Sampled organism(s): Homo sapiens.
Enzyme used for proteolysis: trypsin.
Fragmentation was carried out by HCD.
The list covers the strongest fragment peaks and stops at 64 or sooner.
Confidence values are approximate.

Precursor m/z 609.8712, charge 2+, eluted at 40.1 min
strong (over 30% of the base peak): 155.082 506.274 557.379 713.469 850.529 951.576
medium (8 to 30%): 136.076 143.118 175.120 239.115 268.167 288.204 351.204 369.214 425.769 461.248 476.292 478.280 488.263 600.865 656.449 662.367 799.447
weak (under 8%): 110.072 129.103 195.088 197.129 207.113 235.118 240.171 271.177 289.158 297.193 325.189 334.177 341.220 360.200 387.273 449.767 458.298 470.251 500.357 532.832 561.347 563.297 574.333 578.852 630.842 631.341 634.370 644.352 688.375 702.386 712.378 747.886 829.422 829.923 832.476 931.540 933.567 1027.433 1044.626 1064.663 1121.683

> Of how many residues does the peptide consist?
A total of 12 residues.

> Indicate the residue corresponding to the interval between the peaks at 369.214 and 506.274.
Gap of 137.060 observed, consistent with residue mass 137.059 for histidine (H).

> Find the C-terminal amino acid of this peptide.
It is arginine (R).

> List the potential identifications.
PGITHGVGLVLR
Chance of being right: 0.99

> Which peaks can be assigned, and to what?
- imm(H), 110.072
- b2+, 155.082
- y1+, 175.120
- internal-HG, 195.088
- internal-TH, 239.115
- a3+, 240.171
- b3+, 268.167
- y2-NH3+, 271.177
- y2+, 288.204
- a4+, 341.220
- b4-H2O+, 351.204
- b8++, 360.200
- b4+, 369.214
- y3+, 387.273
- y8++, 425.769
- y9++, 476.292
- a5+, 478.280
- b5-H2O+, 488.263
- y4+, 500.357
- b5+, 506.274
- y10++, 532.832
- y5+, 557.379
- y11++, 561.347
- b6+, 563.297
- p-H2O++, 600.865
- a7+, 634.370
- b7-H2O+, 644.352
- y6+, 656.449
- b7+, 662.367
- y7+, 713.469
- b9+, 832.476
- y8+, 850.529
- b10+, 931.540
- y9-H2O+, 933.567
- y9+, 951.576
- b11+, 1044.626
- y10+, 1064.663
- y11+, 1121.683

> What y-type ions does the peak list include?
y1, y2, y3, y4, y5, y6, y7, y8, y9, y10 and y11.